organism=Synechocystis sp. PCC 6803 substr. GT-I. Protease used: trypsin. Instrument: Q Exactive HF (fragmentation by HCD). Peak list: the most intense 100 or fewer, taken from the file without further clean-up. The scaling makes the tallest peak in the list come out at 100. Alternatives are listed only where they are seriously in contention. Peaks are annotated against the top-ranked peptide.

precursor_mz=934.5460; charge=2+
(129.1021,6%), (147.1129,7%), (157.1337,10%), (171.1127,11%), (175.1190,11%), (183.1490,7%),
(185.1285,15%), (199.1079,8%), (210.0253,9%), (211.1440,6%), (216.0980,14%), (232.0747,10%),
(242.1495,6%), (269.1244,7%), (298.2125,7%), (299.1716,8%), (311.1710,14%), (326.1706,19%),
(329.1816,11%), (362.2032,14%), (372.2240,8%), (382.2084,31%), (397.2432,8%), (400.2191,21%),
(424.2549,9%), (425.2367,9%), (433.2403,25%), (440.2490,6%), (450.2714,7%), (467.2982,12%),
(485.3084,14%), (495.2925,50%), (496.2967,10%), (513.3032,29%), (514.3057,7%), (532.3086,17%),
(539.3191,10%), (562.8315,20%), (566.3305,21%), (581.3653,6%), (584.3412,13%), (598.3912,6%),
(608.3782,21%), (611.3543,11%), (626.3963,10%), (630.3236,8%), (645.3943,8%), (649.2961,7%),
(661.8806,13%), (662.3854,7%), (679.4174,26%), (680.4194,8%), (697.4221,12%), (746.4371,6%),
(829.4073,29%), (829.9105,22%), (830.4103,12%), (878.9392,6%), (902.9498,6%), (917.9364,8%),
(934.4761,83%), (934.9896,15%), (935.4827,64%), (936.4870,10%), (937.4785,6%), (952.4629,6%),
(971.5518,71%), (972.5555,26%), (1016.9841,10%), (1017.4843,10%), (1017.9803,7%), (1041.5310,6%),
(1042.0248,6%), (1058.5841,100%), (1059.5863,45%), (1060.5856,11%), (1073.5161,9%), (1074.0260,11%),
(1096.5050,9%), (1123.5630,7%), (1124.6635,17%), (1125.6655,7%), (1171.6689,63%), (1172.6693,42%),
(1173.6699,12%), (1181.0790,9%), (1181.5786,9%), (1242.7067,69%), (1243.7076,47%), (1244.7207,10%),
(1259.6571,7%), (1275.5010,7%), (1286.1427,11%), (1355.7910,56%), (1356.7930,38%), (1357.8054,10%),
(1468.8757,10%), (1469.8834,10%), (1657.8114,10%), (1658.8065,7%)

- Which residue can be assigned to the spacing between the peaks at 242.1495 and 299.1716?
  A residue mass of 57.0215, that of glycine (G), matches the observed gap of 57.0221.

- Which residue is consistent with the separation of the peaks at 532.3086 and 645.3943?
  The gap amounts to 113.0857; the matching residue is leucine or isoleucine (L/I) at residue mass 113.0841.

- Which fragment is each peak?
    147.1129 y1
  362.2032 y3
  433.2403 y4
  532.3086 y5
  645.3943 y6
  746.4371 y7
  971.5518 y9
  1058.5841 y10
  1171.6689 y11
  1242.7067 y12
  1355.7910 y13
  1468.8757 y14
  185.1285 b2
  242.1495 b3
  299.1716 b4
  400.2191 b5
  513.3032 b6
  697.4221 b8
  129.1021 y1-H2O
  382.2084 b5-H2O
  495.2925 b6-H2O
  608.3782 b7-H2O
  679.4174 b8-H2O
  157.1337 a2
  372.2240 a5
  485.3084 a6
  171.1127 internal LG
  216.0980 internal SQ
  298.2125 internal ILA
  329.1816 internal LGGT
  440.2490 internal PQTL
  539.3191 internal PQTLV
  496.2967 b6-H2O 13C
  514.3057 b6 13C
  680.4194 b8-H2O 13C
  972.5555 y9 13C
  1059.5863 y10 13C
  1060.5856 y10 13C2
  1172.6693 y11 13C
  1173.6699 y11 13C2
  1243.7076 y12 13C
  1244.7207 y12 13C2
  1356.7930 y13 13C
  1357.8054 y13 13C2
  1469.8834 y14 13C

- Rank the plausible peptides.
  ALGGTILAISPQTLVASQK
Confidence: firm, 99%
Not ruled out: -